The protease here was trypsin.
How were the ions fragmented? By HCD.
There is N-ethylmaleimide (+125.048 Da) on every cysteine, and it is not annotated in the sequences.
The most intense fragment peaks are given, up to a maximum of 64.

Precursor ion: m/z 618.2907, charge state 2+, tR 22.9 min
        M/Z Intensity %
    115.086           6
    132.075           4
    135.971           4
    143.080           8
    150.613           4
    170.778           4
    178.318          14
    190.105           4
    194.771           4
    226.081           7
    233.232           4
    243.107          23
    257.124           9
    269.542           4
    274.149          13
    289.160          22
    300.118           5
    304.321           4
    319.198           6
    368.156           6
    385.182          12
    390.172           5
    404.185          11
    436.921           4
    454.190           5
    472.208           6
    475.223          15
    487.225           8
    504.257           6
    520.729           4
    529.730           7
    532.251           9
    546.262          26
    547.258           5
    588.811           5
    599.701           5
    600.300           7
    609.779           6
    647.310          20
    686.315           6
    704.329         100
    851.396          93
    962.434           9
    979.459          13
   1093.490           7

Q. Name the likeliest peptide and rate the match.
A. AANQFGTAADGGR (confidence 0.99)

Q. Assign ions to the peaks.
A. y(3) 289.160, y(4) 404.185, y(5) 475.223, y(6) 546.262, y(7) 647.310, y(8) 704.329, y(9) 851.396, y(10) 979.459, y(11) 1093.490, y(11)++ 547.258, b(2) 143.080, b(3) 257.124, b(4) 385.182, b(5) 532.251, y(8)-H2O 686.315, y(10)-NH3 962.434, b(4)-NH3 368.156, a(2) 115.086, a(5) 504.257, precursor-NH3++ 609.779, int NQ 243.107